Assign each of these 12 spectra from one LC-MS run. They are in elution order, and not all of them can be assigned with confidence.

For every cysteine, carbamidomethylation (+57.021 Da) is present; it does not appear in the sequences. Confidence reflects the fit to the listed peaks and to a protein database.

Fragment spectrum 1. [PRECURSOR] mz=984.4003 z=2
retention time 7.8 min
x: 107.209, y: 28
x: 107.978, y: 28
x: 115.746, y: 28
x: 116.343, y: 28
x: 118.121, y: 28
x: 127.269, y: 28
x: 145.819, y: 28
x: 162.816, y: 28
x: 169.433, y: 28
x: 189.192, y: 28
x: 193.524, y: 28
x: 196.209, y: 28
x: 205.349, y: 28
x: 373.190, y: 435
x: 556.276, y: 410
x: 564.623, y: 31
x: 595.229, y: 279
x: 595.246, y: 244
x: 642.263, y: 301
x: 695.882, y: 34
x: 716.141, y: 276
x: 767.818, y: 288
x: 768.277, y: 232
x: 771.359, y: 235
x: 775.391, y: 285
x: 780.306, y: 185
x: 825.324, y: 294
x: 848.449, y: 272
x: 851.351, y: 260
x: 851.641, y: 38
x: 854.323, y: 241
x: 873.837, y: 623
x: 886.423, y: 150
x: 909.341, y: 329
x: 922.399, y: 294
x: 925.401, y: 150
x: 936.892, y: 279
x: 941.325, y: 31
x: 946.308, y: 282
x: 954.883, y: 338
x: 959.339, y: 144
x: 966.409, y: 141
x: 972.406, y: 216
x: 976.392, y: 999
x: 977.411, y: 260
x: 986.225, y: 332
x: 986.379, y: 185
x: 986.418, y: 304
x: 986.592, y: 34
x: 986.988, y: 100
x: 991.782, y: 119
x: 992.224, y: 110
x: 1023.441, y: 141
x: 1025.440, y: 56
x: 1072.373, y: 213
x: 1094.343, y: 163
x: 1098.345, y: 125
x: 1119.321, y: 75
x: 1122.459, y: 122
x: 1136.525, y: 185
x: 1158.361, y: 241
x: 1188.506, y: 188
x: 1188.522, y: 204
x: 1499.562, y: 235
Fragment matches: 595.229 = y(4), 780.306 = y(6), 851.351 = y(7), 922.399 = y(8), 1499.562 = y(13), 556.276 = b(6), 771.359 = b(8), 1188.506 = b(12)
Shortlist:
  PQGSVSSQCDAAGQCQCK: toss-up

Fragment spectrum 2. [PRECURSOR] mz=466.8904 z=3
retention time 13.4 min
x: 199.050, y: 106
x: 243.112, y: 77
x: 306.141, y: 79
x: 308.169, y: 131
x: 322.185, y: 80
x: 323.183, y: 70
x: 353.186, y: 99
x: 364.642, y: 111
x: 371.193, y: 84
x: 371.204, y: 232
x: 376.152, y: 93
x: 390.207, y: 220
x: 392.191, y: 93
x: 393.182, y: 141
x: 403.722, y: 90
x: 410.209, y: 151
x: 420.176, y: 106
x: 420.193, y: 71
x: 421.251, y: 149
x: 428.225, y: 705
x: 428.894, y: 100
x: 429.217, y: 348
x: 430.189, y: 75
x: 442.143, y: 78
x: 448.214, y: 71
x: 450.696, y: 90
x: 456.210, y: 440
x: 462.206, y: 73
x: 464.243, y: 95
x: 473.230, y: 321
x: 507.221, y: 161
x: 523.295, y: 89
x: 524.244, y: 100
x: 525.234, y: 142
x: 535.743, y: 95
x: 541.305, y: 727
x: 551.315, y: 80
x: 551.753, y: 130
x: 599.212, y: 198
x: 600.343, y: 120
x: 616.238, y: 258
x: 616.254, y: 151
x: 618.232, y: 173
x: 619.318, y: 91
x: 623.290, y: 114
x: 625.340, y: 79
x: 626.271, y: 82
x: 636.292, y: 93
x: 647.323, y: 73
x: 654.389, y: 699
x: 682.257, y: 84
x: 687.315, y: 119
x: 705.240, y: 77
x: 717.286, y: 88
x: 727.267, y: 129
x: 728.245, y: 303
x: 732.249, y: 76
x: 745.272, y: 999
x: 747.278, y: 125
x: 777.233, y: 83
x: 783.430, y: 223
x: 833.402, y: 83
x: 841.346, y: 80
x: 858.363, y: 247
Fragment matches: 371.204 = y(3), 428.225 = y(4), 541.305 = y(5), 654.389 = y(6), 783.430 = y(7), 456.210 = b(4), 616.238 = b(5), 745.272 = b(6), 858.363 = b(7), 410.209 = y(4)-18, 523.295 = y(5)-18, 599.212 = b(5)-17, 727.267 = b(6)-18, 728.245 = b(6)-17, 841.346 = b(7)-17, 717.286 = a(6), 308.169 = int. LGH, 421.251 = int. LLGH
Shortlist:
  (+26.02)-KGDECELLGHSK: likely

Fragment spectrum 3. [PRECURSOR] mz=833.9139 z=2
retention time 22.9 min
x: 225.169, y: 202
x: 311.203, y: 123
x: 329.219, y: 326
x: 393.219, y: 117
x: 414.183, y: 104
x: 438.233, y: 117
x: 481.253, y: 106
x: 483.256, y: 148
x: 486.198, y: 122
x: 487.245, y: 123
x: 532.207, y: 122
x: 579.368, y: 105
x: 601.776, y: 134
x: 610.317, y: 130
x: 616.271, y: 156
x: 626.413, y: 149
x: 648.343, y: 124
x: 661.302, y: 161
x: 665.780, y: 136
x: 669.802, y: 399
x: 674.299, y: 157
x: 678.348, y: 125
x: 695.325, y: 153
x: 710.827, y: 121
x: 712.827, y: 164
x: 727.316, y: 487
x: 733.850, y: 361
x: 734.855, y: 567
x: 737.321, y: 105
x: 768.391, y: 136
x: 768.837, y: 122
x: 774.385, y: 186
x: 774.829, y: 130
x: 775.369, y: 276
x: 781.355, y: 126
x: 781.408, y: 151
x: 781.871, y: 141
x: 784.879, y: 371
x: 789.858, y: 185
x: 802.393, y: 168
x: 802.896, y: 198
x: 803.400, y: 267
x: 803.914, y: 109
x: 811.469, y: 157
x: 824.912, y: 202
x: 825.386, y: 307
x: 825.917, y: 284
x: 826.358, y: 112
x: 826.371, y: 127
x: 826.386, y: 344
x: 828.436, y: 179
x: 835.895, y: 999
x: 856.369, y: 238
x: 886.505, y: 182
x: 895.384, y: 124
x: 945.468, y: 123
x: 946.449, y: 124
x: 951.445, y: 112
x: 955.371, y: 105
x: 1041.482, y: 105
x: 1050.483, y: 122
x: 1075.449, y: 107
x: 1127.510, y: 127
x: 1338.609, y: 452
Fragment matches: 393.219 = y(3), 727.316 = y(6), 856.369 = y(7), 1127.510 = y(10), 1338.609 = y(12), 669.802 = y(12)^2, 733.850 = y(13)^2, 329.219 = b(3), 811.469 = b(8), 951.445 = y(8)-18, 661.302 = y(12)-17^2, 775.369 = y(14)-18^2, 311.203 = b(3)-18, 610.317 = b(6)-17, 824.912 = p-18^2, 825.386 = p-17^2, 483.256 = int. PNSAL
Shortlist:
  VTKPNSALESCSFAR: very likely
Mods: only the fixed ones
Backbone bonds with an ion: 6 of 14
Taxon: Homo sapiens

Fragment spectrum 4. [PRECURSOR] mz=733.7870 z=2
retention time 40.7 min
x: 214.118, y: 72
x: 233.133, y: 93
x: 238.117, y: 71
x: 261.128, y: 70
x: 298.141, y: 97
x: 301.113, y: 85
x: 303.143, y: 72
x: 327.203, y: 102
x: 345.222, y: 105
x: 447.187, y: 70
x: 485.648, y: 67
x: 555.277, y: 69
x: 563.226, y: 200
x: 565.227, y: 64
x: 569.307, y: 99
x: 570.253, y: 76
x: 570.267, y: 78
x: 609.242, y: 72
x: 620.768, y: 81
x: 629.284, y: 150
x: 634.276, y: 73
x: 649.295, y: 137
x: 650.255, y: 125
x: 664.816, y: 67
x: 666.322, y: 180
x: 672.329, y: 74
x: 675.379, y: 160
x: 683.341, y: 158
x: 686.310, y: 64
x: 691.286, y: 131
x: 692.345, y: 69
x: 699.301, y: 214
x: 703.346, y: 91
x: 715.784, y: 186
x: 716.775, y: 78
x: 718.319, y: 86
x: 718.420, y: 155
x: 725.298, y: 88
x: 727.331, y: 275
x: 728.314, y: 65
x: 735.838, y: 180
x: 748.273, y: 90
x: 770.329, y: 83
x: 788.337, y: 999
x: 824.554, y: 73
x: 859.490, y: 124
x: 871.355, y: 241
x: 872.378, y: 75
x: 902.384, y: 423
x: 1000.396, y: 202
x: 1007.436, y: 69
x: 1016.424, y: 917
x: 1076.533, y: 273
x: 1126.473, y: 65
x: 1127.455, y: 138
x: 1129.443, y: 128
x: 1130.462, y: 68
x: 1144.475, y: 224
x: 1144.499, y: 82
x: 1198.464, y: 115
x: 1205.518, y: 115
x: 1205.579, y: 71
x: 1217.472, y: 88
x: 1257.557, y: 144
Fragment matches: 570.267 = b(5), 699.301 = b(6), 871.355 = b(8), 1000.396 = b(9), 1129.443 = b(10), 565.227 = b(10)^2, 1198.464 = b(11)-18, 650.255 = b(12)-18^2
Shortlist:
  DHFGLEGDEESTM: likely

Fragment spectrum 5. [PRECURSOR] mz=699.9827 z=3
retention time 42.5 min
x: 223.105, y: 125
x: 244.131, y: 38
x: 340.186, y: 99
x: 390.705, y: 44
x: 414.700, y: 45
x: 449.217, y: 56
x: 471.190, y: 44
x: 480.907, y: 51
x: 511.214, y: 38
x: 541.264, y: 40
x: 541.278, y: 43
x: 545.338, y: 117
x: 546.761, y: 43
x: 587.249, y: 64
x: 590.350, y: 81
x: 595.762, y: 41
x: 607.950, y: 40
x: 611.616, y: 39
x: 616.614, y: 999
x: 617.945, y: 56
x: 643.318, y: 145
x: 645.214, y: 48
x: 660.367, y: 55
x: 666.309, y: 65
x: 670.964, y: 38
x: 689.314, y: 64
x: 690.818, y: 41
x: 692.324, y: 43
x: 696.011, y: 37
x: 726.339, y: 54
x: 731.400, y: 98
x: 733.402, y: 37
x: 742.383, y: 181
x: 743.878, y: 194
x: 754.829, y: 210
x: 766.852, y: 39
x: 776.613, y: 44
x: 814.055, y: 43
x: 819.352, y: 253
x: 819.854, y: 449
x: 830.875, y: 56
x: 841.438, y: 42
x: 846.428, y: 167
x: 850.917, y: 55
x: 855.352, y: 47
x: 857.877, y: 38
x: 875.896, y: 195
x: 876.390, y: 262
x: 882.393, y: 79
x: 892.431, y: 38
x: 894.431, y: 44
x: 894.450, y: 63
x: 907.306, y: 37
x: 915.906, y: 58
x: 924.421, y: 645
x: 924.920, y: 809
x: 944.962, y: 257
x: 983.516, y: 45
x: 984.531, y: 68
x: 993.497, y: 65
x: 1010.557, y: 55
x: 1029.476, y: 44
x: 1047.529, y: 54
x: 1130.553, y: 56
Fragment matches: 545.338 = y(4), 660.367 = y(5), 731.400 = y(6), 846.428 = y(7), 993.497 = y(8), 1130.553 = y(9), 689.314 = y(11)^2, 754.829 = y(12)^2, 819.352 = y(13)^2, 875.896 = y(14)^2, 924.421 = y(15)^2, 616.614 = y(15)^3, 915.906 = y(15)-17^2, 223.105 = a(2), 340.186 = int. PLE, 819.854 = y(13)^2 13C, 876.390 = y(14)^2 13C, 924.920 = y(15)^2 13C
Shortlist:
  SYPLEMCSHFDADEIKR: near certain
Mods: only the fixed ones
Backbone bonds with an ion: 11 of 16
Taxon: Homo sapiens

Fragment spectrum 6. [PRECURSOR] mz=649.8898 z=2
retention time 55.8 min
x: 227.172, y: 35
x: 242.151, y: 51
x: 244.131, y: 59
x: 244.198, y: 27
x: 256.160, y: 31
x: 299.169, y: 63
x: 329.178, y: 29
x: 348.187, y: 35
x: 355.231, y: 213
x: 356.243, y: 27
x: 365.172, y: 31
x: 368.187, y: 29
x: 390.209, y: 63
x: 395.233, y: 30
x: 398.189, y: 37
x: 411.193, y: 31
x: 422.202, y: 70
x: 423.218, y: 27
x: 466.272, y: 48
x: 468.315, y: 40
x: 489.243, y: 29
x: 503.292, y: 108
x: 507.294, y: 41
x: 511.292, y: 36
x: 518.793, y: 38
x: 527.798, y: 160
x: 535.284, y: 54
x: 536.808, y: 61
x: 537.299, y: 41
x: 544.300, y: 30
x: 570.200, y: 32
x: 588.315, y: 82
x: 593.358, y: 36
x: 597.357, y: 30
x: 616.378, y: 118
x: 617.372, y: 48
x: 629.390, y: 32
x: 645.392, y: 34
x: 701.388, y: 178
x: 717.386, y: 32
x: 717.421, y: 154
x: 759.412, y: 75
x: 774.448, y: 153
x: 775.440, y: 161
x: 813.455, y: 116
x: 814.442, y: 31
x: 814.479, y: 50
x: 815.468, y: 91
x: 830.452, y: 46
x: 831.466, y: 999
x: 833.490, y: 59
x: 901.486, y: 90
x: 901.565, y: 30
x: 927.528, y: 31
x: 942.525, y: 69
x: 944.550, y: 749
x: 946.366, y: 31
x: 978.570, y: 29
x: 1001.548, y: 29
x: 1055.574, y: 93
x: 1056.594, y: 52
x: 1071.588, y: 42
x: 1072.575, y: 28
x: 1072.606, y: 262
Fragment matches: 390.209 = y(4), 503.292 = y(5), 616.378 = y(6), 717.421 = y(7), 774.448 = y(8), 831.466 = y(9), 944.550 = y(10), 1072.606 = y(11), 536.808 = y(11)^2, 593.358 = y(12)^2, 227.172 = b(2), 355.231 = b(3), 468.315 = b(4), 813.455 = y(9)-18, 814.442 = y(9)-17, 927.528 = y(10)-17, 1055.574 = y(11)-17, 527.798 = y(11)-18^2, 242.151 = int. IQ, 299.169 = int. QLG
Shortlist:
  IIQLGGTIIGSAR: near certain
Mods: none
Backbone bonds with an ion: 9 of 12
Taxon: Homo sapiens

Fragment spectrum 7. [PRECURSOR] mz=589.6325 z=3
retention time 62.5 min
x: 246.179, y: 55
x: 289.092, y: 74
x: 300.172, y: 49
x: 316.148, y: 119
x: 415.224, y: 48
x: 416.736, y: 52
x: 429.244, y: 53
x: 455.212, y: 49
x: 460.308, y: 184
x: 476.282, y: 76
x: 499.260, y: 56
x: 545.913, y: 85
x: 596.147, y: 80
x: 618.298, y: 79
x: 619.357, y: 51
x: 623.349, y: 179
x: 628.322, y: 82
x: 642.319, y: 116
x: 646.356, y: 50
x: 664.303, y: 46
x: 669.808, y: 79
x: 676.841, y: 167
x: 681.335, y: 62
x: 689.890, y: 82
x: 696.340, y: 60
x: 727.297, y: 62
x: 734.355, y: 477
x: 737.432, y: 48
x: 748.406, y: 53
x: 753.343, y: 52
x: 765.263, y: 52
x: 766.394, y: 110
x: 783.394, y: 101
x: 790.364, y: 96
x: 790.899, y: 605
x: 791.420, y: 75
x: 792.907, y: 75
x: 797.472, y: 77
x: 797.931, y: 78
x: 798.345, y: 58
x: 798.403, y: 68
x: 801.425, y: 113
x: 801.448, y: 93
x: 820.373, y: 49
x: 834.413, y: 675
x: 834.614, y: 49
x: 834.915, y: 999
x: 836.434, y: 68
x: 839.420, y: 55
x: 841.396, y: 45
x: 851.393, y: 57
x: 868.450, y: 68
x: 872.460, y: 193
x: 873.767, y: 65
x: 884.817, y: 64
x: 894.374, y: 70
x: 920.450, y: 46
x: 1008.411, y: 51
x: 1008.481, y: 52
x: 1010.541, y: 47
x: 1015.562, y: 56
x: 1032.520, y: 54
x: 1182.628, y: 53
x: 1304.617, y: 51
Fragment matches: 246.179 = y(2), 460.308 = y(4), 801.425 = y(7), 872.460 = y(8), 676.841 = y(12)^2, 734.355 = y(13)^2, 790.899 = y(14)^2, 834.413 = y(15)^2, 415.224 = b(4), 618.298 = y(11)-18^2, 316.148 = int. SLD, 455.212 = int. PDEL, 834.915 = y(15)^2 13C
Shortlist:
  VSLDVN(-17.03)HFAPDELTVK: likely

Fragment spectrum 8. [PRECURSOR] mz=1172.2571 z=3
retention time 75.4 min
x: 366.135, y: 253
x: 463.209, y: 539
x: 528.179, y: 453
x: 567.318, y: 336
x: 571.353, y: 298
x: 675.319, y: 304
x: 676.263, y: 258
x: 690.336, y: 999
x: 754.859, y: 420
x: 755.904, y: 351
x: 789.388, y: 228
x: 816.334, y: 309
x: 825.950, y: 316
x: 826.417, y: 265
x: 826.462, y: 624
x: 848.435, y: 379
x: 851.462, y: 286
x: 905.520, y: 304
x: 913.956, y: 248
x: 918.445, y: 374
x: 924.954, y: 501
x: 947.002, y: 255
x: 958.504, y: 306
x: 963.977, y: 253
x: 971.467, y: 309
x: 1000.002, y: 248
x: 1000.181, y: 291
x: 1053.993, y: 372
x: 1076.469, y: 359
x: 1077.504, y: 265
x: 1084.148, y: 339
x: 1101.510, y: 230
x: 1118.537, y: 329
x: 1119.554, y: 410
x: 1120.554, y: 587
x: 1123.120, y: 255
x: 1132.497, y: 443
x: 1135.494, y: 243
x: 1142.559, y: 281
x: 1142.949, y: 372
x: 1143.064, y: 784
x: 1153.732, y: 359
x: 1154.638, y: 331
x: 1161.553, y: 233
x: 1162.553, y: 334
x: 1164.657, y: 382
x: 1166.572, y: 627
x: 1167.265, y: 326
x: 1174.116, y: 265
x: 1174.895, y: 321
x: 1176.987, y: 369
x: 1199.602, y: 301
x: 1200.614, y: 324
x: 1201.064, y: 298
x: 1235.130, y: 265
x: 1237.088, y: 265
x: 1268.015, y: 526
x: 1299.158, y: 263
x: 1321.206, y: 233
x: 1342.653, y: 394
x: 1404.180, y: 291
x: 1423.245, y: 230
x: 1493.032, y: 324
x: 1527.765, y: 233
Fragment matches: 463.209 = y(5), 690.336 = y(7), 918.445 = y(9), 1118.537 = y(11), 1053.993 = y(21)^2, 905.520 = b(9), 567.318 = b(11)^2, 848.435 = b(16)^2, 913.956 = b(17)^2, 1142.559 = b(22)^2, 1299.158 = b(25)^2, 1101.510 = y(11)-17, 1342.653 = y(13)-18, 1404.180 = b(27)-18^2, 1166.572 = p-17^3
Shortlist:
  TIGTKPVAHIDQFTADMLGSAELAEEVNLN(+0.98)GSGK: likely

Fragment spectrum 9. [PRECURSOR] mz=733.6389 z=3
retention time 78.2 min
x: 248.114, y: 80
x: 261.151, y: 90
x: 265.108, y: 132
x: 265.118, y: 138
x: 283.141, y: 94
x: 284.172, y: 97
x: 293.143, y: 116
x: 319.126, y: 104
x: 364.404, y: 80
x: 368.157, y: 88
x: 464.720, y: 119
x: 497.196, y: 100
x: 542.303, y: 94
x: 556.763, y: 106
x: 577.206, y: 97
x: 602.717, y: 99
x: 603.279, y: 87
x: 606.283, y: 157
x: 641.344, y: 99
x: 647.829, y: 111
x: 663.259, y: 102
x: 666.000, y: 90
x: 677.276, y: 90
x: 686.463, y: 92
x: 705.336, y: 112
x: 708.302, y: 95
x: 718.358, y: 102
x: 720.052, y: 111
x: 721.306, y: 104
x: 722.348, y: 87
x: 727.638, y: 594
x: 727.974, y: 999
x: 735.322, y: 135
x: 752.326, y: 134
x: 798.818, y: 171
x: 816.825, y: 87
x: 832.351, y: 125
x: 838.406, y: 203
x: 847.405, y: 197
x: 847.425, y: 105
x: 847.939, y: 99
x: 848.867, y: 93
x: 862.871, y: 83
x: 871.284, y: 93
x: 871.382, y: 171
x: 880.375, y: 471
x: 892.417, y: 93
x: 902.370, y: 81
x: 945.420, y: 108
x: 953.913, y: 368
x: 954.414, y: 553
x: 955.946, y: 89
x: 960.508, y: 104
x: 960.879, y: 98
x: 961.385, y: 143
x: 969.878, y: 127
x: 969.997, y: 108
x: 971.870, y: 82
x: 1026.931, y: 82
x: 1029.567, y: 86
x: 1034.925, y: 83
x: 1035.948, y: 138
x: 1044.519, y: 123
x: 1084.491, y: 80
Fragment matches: -
Shortlist: unidentified

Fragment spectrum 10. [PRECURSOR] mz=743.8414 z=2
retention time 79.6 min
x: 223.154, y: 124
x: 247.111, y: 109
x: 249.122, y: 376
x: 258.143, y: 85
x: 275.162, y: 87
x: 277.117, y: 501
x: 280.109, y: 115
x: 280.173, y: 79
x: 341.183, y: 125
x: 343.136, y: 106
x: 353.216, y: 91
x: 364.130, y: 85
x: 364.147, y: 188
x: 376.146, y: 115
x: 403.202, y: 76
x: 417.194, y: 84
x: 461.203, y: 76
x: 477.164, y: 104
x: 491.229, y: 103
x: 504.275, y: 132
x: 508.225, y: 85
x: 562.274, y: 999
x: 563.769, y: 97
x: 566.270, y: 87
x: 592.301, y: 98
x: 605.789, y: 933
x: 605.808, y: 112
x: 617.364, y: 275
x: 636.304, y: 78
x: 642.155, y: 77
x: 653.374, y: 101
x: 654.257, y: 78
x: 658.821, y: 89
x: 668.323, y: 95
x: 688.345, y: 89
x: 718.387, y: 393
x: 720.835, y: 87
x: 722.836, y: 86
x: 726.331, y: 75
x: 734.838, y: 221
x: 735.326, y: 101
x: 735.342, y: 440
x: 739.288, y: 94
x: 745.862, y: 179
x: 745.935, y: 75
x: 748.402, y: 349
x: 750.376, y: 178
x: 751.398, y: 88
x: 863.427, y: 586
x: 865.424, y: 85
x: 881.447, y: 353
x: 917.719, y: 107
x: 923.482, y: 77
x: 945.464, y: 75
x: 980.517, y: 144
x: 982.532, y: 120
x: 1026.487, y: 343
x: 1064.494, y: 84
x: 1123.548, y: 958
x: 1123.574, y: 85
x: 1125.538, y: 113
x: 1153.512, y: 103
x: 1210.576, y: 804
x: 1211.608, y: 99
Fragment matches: 504.275 = y(4), 617.364 = y(5), 748.402 = y(6), 863.427 = y(7), 1026.487 = y(8), 1123.548 = y(9), 562.274 = y(9)^2, 1210.576 = y(10), 605.789 = y(10)^2, 277.117 = b(2), 364.147 = b(3), 461.203 = b(4), 739.288 = b(6), 249.122 = a(2), 734.838 = p-18^2, 735.342 = p-17^2, 376.146 = int. PYD
Shortlist:
  (+26.02)-SYSPYDMLESIR: toss-up

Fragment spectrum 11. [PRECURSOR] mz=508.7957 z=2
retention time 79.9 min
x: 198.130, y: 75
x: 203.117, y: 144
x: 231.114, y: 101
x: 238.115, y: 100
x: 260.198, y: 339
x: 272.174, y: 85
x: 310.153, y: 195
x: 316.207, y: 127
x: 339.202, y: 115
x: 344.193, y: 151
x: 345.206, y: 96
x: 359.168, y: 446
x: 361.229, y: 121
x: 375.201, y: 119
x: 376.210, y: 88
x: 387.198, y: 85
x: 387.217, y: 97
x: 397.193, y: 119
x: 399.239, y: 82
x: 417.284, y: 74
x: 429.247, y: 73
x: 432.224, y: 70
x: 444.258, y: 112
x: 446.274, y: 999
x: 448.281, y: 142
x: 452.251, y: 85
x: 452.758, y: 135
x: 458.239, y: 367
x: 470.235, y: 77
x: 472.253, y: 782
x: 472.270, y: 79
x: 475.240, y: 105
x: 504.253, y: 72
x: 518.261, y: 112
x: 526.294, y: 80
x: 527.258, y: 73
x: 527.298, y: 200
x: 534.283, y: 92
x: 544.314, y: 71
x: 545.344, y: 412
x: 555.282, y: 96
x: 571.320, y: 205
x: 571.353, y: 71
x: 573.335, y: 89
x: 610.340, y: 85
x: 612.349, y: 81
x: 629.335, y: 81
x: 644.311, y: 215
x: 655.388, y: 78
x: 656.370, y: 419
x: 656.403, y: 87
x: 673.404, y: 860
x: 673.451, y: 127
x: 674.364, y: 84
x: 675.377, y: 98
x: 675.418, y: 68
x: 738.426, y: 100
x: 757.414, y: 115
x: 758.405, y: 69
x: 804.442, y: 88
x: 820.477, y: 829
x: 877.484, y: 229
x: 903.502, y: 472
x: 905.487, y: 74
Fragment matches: 260.198 = y(2), 446.274 = y(3), 545.344 = y(4), 673.404 = y(5), 820.477 = y(6), 877.484 = y(7), 344.193 = b(3), 472.253 = b(4), 571.320 = b(5), 757.414 = b(6), 429.247 = y(3)-17, 656.370 = y(5)-17, 316.207 = a(3), 444.258 = a(4), 375.201 = int. FQV, 399.239 = int. VWL, 432.224 = int. GFQV, 527.298 = int. QVWL
Shortlist:
  (+26.02)-LGFQVWLK: very likely
Mods: an acetaldehyde adduct on the N-terminus
Backbone bonds with an ion: 6 of 7
Taxon: Homo sapiens

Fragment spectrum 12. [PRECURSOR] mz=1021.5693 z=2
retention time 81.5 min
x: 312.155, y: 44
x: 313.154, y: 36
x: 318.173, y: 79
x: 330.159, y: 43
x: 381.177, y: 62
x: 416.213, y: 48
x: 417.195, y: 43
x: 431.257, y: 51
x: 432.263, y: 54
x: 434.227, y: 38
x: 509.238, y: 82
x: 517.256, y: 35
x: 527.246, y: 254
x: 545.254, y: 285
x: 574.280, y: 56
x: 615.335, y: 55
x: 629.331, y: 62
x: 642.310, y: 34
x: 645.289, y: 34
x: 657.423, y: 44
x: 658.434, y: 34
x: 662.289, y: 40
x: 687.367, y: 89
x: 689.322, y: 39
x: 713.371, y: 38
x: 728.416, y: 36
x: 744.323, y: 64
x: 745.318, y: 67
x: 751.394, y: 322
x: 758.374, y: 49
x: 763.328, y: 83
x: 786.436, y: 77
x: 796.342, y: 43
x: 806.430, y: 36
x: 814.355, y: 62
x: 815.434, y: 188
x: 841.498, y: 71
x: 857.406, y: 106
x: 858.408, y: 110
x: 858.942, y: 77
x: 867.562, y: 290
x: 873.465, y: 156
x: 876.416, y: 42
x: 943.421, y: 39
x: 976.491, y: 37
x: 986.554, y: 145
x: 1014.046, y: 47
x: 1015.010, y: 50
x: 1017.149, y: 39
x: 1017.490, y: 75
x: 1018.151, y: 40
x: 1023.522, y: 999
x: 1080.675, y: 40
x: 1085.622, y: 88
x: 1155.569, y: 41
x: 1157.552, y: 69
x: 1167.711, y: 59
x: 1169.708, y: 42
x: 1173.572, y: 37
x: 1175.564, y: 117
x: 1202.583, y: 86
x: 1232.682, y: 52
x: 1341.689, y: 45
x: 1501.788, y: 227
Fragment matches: 318.173 = y(3), 431.257 = y(4), 657.423 = y(6), 867.562 = y(8), 1080.675 = y(10), 1167.711 = y(11), 1175.564 = b(11), 744.323 = b(7)-18, 857.406 = b(8)-18, 1157.552 = b(11)-18, 858.408 = b(8)-18 13C
Shortlist:
  ALMTDETISNVPILILGNK: very likely
Mods: none
Backbone bonds with an ion: 6 of 18
Taxon: Homo sapiens

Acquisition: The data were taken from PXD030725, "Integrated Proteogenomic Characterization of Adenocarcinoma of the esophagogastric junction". Derived from Homo sapiens. Proteomic and phosphoproteomic profiling of esophagogastric junction adenocarcinoma tumors and paired normal adjacent tissues from patients. The design supports tumor versus normal adjacent tissue comparisons and comparison of proteomic subtypes among tumors. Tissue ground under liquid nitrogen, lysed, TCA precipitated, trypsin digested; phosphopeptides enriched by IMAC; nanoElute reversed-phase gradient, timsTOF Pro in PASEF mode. The proteins had been digested by trypsin.